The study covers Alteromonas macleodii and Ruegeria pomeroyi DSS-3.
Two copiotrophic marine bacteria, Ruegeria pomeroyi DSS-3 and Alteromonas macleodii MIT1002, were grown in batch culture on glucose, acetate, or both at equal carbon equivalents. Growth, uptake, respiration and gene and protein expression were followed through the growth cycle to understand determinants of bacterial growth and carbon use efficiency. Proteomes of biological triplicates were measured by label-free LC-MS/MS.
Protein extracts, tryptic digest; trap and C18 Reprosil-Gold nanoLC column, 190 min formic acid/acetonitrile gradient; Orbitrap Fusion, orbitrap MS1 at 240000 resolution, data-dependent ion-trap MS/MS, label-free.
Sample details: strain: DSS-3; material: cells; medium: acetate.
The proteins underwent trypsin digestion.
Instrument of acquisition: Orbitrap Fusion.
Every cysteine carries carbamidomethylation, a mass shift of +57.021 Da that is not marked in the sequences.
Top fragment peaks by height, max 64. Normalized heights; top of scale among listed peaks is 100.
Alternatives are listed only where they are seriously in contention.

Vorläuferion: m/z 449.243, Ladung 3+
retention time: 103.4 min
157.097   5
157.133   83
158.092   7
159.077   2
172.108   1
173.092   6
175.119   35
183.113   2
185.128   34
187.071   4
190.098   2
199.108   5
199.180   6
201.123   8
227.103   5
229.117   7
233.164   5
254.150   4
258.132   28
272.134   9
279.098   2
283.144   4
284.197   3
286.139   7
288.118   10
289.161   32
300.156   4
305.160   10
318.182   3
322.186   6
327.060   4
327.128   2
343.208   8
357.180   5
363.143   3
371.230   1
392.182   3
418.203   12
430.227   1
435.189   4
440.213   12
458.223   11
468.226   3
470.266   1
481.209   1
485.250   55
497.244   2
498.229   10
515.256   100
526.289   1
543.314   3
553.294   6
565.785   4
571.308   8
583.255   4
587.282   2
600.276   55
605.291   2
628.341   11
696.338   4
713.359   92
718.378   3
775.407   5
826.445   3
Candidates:
#1 TADLGIFLPENR [confident]
Mods: none
Molecular formula: C60H96N16O19
Explained intensity: 42%
Cleavages seen: 9 of 11
Source protein: Transketolase (tkt, Q5LSA3)
Organism: Ruegeria pomeroyi
Order taken from the database: T1-A2, L4-G5
Ion assignments:
158.092 y(1)-17
173.092 b(2)
175.119 y(1)
258.132 y(4)^2
272.134 y(2)-17
284.197 int. LGI
286.139 int. DLG
288.118 b(3)
289.161 y(2)
300.156 int. ADL
318.182 int. GIF
418.203 y(3)
430.227 a(5)
440.213 b(5)-18
458.223 b(5)
497.244 y(4)-18
498.229 y(4)-17
515.256 y(4)
543.314 a(6)
553.294 b(6)-18
571.308 b(6)
628.341 y(5)
718.378 b(7)
775.407 y(6)
Looks chimeric with: ALLDYFR, charge 2, m/z 449.24; its peaks: b(2) 185.128, y(2) 322.186, y(3) 485.250, y(4) 600.276, y(5) 713.359, y(6) 826.445